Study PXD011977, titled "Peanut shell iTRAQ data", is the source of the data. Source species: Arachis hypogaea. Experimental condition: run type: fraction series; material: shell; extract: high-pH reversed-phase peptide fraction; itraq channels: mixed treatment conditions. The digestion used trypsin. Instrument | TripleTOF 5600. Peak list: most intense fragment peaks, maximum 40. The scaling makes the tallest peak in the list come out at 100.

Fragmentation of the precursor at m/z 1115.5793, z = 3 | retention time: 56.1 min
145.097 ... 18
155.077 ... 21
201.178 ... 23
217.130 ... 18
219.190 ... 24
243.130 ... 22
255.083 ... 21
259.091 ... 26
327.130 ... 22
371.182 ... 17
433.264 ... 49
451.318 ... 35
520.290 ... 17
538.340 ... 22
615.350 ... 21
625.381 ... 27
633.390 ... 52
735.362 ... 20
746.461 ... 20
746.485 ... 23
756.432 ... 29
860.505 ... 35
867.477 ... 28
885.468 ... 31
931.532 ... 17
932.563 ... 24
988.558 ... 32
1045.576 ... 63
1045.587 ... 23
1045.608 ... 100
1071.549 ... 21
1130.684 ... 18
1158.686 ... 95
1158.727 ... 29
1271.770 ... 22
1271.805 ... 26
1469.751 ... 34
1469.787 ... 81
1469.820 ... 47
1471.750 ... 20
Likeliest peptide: (itraq8)-QSLINAGGIIEQSFLPGPFSVEMSSK(itraq8) - 0.99
Mods: an iTRAQ 8-plex tag on the N-terminus and an iTRAQ 8-plex tag on K26; Elemental formula: C136[13C]14H242N36[15N]2O45S; Precursor error: -23.5 ppm; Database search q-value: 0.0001; Protein match: Lipoxygenase (Ahy_A09g045487, A0A445BMH5); Precursor neutral mass: 3343.716 Da; Order not fixed by the main ion series: E11-L15, P16-F19, S20-V21
Fragment annotation:
ion	m/z
y1	451.318
y2	538.340
y3	625.381
y4	756.432
y5	885.468
y7	1071.549
y11	1469.751
b1	433.264
b2	520.290
b3	633.390
b4	746.461
b5	860.505
b6	931.532
b7	988.558
b8	1045.587
b9	1158.686
b10	1271.770
internal IE	243.130